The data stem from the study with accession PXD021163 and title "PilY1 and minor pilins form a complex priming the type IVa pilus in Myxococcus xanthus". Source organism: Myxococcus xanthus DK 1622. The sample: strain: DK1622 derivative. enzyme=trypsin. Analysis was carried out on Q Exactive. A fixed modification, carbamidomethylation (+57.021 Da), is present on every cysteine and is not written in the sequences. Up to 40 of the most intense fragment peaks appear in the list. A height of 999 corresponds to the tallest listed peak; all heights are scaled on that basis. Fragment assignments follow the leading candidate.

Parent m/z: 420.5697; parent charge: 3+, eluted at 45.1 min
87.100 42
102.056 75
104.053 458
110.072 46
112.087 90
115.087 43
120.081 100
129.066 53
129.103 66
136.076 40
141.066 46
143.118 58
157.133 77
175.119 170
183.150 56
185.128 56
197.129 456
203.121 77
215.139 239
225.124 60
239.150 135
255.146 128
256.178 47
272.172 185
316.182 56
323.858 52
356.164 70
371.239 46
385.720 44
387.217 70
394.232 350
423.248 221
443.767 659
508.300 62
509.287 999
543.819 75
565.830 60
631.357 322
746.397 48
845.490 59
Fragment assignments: y(1) at 175.12, y(2) at 272.17, y(3) at 371.24, y(5) at 631.36, y(5)²⁺ at 316.18, y(6)²⁺ at 394.23, y(7)²⁺ at 443.77, y(8)²⁺ at 509.29, y(9)²⁺ at 565.83, y(2)-NH3 at 255.15, y(6)-NH3²⁺ at 385.72, b(2)-H2O at 225.12, b(3)-H2O at 356.16, a(1) at 102.06, a(2) at 215.14, internal VP at 197.13, internal VR at 256.18, internal MVR at 387.22, imm(M) at 104.05, imm(R-NH3) at 112.09, imm(Y) at 136.08
Candidate sequences: {"ELMVRPYVPR": "very strong, 99%"}
Modifications: none
Formula: C57H94N16O14S
Precursor mass error: +1.3 ppm
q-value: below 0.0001
Protein match: Alpha-2-macroglobulin (MXAN_2974, Q1D840)
Precursor neutral mass: 1258.687 Da
Order taken from the database: P6-Y7